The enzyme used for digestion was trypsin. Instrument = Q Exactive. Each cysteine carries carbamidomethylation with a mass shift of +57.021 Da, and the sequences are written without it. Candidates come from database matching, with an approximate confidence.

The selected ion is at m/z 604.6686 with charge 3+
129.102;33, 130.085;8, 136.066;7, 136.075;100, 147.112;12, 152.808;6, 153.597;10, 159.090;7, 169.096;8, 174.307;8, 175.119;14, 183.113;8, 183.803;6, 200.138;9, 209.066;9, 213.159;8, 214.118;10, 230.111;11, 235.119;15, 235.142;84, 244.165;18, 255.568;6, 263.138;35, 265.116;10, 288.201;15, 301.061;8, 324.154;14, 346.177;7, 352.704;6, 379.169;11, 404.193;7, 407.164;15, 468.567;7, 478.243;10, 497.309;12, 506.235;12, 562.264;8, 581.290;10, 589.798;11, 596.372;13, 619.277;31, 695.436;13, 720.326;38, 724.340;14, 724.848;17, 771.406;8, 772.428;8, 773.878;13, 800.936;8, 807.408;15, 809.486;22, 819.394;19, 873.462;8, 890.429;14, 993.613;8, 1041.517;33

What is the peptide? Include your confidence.
  KVTPAVVNIAVTGGGEGSR - 99%

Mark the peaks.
[(175.119, "y1"), (497.309, "b5"), (596.372, "b6"), (619.277, "y7"), (720.326, "y8"), (809.486, "b8"), (819.394, "y9"), (890.429, "y10"), (993.613, "b10")]

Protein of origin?
Putative periplasmic serine endoprotease DegP-like (htrA, A0A0K2GGK4), residues 51 to 69.

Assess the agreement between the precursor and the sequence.
The mass error is -3.4 ppm, as the calculated m/z is 604.6706.

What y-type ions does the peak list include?
y1, y7, y8, y9 and y10.